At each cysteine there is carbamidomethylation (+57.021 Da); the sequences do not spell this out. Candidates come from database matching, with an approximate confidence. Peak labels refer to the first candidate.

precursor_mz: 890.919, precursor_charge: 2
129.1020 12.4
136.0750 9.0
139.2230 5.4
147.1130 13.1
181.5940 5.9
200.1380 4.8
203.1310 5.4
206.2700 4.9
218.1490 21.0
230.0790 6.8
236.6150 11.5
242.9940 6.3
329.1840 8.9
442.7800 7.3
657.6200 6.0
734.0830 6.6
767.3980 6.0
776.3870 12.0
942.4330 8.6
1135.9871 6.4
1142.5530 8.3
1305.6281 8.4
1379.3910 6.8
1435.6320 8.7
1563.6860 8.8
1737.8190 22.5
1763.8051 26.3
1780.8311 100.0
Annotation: 147.11 (y1); 218.15 (y2); 776.39 (y13(2+)); 230.08 (b2); 942.43 (b8); 1142.55 (b10); 1305.63 (b11); 1563.69 (b13); 129.10 (y1-18); 200.14 (y2-18); 329.18 (y3-18); 1780.83 (prec); 136.08 (imm Y)
Peptide matches: {"(carb)-ADLEAQRDVTYEEAK": "35%"}
Precursor neutral mass: 1779.823 Da

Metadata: The sample was taken from Rattus norvegicus. For digestion, trypsin was used. The experiment used Q Exactive as its mass spectrometer.